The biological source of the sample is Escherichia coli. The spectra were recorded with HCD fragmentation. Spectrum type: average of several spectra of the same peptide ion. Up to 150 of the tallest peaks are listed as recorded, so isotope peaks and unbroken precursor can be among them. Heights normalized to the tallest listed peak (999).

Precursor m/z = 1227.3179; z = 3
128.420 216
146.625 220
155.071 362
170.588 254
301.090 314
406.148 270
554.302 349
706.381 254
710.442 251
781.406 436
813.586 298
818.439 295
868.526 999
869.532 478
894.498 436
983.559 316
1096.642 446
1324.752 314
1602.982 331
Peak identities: 868.526 y8; 983.559 y9 +D; 1096.642 y10 +I; 1324.752 y12 +DI; 781.406 b8; 894.498 b9 +I; 869.532 y8 iso1
Proposed sequence: IDPALAAEILTLPSVN[Deamidated]EM[Oxidation]AELFDIIDPIAIAEVR (prob. 60%)